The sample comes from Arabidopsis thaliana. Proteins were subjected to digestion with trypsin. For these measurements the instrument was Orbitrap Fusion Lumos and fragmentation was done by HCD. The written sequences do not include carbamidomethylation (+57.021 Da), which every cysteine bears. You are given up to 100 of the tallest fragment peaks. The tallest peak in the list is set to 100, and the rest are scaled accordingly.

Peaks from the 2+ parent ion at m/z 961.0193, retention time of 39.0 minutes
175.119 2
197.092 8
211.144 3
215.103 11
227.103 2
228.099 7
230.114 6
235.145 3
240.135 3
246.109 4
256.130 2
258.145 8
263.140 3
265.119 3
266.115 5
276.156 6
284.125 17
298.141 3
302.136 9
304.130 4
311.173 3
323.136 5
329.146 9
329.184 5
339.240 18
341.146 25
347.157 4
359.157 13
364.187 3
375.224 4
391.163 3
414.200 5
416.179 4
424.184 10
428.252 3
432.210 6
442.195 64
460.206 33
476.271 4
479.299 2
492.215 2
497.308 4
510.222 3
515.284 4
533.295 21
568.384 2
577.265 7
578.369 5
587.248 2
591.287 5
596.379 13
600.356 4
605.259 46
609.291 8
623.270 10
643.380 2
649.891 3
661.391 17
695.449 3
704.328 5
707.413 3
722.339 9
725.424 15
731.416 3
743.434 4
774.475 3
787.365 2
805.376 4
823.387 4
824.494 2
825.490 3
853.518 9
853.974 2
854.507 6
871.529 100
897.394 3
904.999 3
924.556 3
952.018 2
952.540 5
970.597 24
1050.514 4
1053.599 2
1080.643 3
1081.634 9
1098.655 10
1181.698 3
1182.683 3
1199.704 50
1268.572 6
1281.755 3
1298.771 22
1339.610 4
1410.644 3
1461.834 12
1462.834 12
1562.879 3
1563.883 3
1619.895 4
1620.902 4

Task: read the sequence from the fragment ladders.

Charge 2+ and m/z 961.0193 put the neutral mass of the precursor at 1920.024 Da.

Here is the y series, read from the C-terminus and starting from water plus a proton (19.018):
y2 276.156: +257.138 = perhaps E + K, or R + T (order unknown)
y3 375.224: +99.068 = V
y4 476.271: +101.047 = T
y5 533.295: +57.024 = G
y6 661.391: +128.096 = K
y7 774.475: +113.084 = L/I
y8 871.529: +97.054 = P
y9 970.597: +99.068 = V
y10 1098.655: +128.058 = Q
y11 1199.704: +101.049 = T
y12 1298.771: +99.067 = V
y13 1461.834: +163.063 = Y
y14 1562.879: +101.045 = T
y15 1619.895: +57.016 = G
From the last y ion to the intact peptide (MH+): 301.14 = a gap of unknown composition

Stepping through the b ions from the N-terminus, beginning from a proton (1.007):
b2 215.103: +214.096 = perhaps D + V (order unknown)
b3 302.136: +87.033 = S
b4 359.157: +57.021 = G
b5 460.206: +101.049 = T
b6 623.270: +163.064 = Y
b7 722.339: +99.069 = V
b8 823.387: +101.048 = T
b10 1050.514: +227.127 = perhaps A + R, or L/I + N, or Q + V (order unknown)

Together the steps give <214.096>SGTYVTQVPLKGTV<257.138>, with each open stretch written as its mass. L stands for leucine or isoleucine, which have the same mass.

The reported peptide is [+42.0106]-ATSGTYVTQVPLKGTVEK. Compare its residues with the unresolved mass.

214.096 Da is [+42.0106]-AT, whose residues add up to 214.095.
257.138 Da is EK, whose residues add up to 257.138.
The peptide's calculated mass is 1920.020 Da.

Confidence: very strong
What each peak is: 276.156 (y2) | 375.224 (y3) | 476.271 (y4) | 533.295 (y5) | 661.391 (y6) | 774.475 (y7) | 871.529 (y8) | 970.597 (y9) | 1098.655 (y10) | 1199.704 (y11) | 600.356 (y11++) | 1298.771 (y12) | 649.891 (y12++) | 1461.834 (y13) | 731.416 (y13++) | 1562.879 (y14) | 1619.895 (y15) | 853.974 (y16++) | 215.103 (b2) | 302.136 (b3) | 359.157 (b4) | 460.206 (b5) | 623.270 (b6) | 722.339 (b7) | 823.387 (b8) | 1050.514 (b10) | 258.145 (y2-H2O) | 515.284 (y5-H2O) | 643.380 (y6-H2O) | 853.518 (y8-H2O) | 854.507 (y8-NH3) | 1080.643 (y10-H2O) | 1081.634 (y10-NH3) | 1181.698 (y11-H2O) | 1182.683 (y11-NH3) | 1281.755 (y12-NH3) | 197.092 (b2-H2O) | 284.125 (b3-H2O) | 341.146 (b4-H2O) | 442.195 (b5-H2O) | 605.259 (b6-H2O) | 704.328 (b7-H2O) | 805.376 (b8-H2O) | 432.210 (a5) | 952.018 (precursor-H2O++) | 211.144 (internal PL) | 228.099 (internal TSG-H2O) | 230.114 (internal TQ) | 235.145 (internal YV-CO) | 246.109 (internal TSG) | 263.140 (internal YV) | 265.119 (internal TY) | 311.173 (internal VTQ-H2O) | 329.184 (internal VTQ) | 339.240 (internal PLK) | 347.157 (internal TSGT) | 364.187 (internal TYV) | 428.252 (internal VTQV) | 497.308 (internal PLKGT) | 596.379 (internal PLKGTV) | 1462.834 (y13 isotope) | 1563.883 (y14 isotope) | 1620.902 (y15 isotope)